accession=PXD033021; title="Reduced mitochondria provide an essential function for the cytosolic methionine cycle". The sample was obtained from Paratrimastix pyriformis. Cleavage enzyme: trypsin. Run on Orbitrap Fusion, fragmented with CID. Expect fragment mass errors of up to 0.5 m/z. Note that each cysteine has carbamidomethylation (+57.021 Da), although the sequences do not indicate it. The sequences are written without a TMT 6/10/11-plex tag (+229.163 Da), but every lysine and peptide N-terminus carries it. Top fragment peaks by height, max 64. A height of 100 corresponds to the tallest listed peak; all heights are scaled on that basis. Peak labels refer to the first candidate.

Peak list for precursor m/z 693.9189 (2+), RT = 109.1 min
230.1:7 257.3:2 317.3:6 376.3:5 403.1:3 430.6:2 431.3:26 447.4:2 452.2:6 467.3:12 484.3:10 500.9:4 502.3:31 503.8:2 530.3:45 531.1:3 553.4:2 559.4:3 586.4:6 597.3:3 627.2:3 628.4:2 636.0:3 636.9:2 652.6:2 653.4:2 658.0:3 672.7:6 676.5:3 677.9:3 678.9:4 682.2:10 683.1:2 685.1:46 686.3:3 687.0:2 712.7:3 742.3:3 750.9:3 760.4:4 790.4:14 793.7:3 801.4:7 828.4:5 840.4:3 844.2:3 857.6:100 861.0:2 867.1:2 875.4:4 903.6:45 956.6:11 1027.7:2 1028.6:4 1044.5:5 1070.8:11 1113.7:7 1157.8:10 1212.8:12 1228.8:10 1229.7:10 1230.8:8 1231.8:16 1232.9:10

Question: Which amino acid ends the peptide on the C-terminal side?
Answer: It is arginine (R).

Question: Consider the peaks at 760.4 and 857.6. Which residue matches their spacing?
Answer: Observed difference: 97.2. Matching residue: proline (P). Residue mass: 97.1.

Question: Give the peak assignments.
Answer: 484.3 (y4); 597.3 (y5); 760.4 (y6); 857.6 (y7); 956.6 (y8); 1070.8 (y9); 317.3 (b1); 431.3 (b2); 530.3 (b3); 790.4 (b5); 903.6 (b6); 1113.7 (b8); 1212.8 (b9); 467.3 (y4-NH3); 840.4 (y7-NH3); 502.3 (a3); 685.1 (precursor-H2O(2+))

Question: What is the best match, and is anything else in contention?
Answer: SNVPYLPLVR
Probability correct: 0.99